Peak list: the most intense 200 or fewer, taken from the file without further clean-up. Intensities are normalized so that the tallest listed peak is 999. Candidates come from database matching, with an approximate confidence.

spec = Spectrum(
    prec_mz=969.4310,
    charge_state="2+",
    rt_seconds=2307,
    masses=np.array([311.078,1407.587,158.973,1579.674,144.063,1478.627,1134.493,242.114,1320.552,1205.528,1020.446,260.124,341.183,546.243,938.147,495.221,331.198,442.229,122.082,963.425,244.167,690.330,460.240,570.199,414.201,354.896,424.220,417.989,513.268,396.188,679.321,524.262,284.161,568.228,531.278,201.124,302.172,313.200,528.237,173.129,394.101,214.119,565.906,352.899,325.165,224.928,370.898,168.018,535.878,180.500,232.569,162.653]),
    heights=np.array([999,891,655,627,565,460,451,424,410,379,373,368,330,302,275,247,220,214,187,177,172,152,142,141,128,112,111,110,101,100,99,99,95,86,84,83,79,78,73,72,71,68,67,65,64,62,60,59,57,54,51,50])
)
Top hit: SATVTASDANGSGETEESPK, 0.99
Mods: none; Elemental formula: C76H124N22O37; Calculated mass: 1936.8498 Da; Share of listed intensity explained: 55%; Backbone bonds with an ion: 13 of 19; Source protein: At5g55210 (MCO15.16, Q9FLP2); Residues: 76-95; Taxon: Arabidopsis thaliana; Specificity: one end was not made by the enzyme
Identified fragments:
| m/z | ion |
|---|---|
| 1407.587 | y14 |
| 1579.674 | y16 |
| 1478.627 | b16 |
| 1134.493 | y11 |
| 242.114 | b3-H2O |
| 1320.552 | y13 |
| 1205.528 | y12 |
| 1020.446 | y10 |
| 260.124 | b3 |
| 341.183 | b4-H2O |
| 331.198 | y3 |
| 442.229 | b5-H2O |
| 963.425 | y9 |
| 244.167 | y2 |
| 690.330 | y6 |
| 460.240 | b5 |
| 513.268 | b6-H2O |
| 284.161 | internal TVT-H2O |
| 531.278 | b6 |
| 201.124 | internal TV |
| 302.172 | internal TVT |
| 173.129 | internal TV-CO |

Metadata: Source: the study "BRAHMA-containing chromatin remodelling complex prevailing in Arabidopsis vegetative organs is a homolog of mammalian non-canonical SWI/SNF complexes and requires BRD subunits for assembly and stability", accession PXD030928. Organism of origin: Arabidopsis thaliana. Sample details: strain: Col-0; extract: GFP-Trap immunoprecipitate, on-bead tryptic digest. Digestion was done with trypsin. For these measurements the instrument was Orbitrap Exploris 480.